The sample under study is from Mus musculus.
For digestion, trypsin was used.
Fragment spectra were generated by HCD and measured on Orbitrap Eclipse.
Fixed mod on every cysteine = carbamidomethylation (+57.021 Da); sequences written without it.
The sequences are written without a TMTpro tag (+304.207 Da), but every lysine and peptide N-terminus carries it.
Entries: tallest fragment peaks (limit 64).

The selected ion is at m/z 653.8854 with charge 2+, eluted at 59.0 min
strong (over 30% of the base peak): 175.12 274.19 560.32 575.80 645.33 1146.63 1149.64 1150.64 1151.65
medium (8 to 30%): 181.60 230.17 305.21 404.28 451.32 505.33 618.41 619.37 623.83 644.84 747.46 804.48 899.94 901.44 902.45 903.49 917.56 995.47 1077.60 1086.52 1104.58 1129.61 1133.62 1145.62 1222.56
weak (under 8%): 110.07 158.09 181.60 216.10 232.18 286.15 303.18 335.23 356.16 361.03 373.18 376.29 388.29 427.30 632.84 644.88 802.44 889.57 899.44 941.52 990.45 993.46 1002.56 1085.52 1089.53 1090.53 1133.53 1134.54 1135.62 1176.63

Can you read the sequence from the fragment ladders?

From precursor m/z 653.8854 and charge 2+, the neutral mass comes to 1305.756 Da.

y series, read from the C-terminus, starting from water plus a proton (19.018):
y1 175.12: +156.10 = R
y2 303.18: +128.06 = Q
y? 560.32: +257.14 = maybe R + T; order not shown
y? 802.44: +242.12 = maybe E + L/I, or N + Q; order not shown
y? 903.49: +101.05 = T
Taking the last y ion from MH+ leaves 403.27 = V with the terminal +304.21

b series from the N-terminal end, starting value H+ (1.007):
b1 404.28: +403.27 = V with the terminal +304.21
b2 505.33: +101.05 = T
b3 618.41: +113.08 = L/I
b4 747.46: +129.05 = E
b5 804.48: +57.02 = G
b6 917.56: +113.08 = L/I
MH+ less water exceeds the last b ion by 371.19, corresponding to a gap (residues unknown)

From b 917.56, y 303.18 and the neutral mass: 87.03 = S

The assignment is VTIEGLSQR, and calculation gives its mass as 1305.758 Da. Telling L from I takes more than these masses.

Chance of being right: 0.99
Fragment matches:
y1-NH3 158.09
y1 175.12
y2-NH3 286.15
y2 303.18
cleaved tag 305.21
y3-NH3 373.18
a1 376.29
b1 404.28
b2 505.33
y5 560.32
b3 618.41
precursor-H2O^2 644.88
b4 747.46
y7 802.44
b5 804.48
a6 889.57
y8 903.49
b6 917.56